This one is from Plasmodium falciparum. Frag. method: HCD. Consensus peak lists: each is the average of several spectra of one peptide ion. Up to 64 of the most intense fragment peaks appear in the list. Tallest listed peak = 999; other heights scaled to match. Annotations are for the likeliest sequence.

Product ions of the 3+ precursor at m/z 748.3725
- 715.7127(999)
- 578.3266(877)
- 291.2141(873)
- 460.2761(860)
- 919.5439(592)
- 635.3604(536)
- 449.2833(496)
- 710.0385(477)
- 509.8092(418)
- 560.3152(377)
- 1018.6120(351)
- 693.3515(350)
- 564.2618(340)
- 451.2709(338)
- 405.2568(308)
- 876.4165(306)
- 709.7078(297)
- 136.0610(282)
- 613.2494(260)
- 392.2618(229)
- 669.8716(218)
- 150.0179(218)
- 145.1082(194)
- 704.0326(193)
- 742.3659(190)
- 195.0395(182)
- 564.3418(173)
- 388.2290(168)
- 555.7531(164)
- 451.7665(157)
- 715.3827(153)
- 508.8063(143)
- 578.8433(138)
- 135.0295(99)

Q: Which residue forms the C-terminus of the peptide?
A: That is lysine (K).

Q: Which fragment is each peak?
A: 291.2141 (y1 +K[iTRAQ4plex]), 392.2618 (y2 +T), 449.2833 (y3 +G), 578.3266 (y4 +E), 693.3515 (y5 +D), 613.2494 (y9(2+)), 919.5439 (b6), 460.2761 (b6(2+)), 1018.6120 (b7 +V), 509.8092 (b7(2+)), 635.3604 (b9(2+) +HN), 560.3152 (y4-18), 876.4165 (y7-98), 564.2618 (y9-98(2+)), 451.2709 (b6-18(2+)), 451.7665 (b6-17(2+)), 669.8716 (b10-98(2+)), 715.7127 (precursor-98(3+)), 742.3659 (precursor-18(3+)), 145.1082 (intact tag)

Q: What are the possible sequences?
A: [iTRAQ4plex]-K[iTRAQ4plex]TSVTNVHNS[Phospho]NDEGTK[iTRAQ4plex]
Confidence in the match: 0.99
Next best: n/a

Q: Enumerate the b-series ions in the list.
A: b6, b7 and b9.

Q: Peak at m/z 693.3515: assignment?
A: The peak at m/z 693.3515 is the ion y5, which here means the last 5 residues (DEGTK), charge 1+.

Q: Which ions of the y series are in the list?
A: y1, y2, y3, y4, y5 and y9.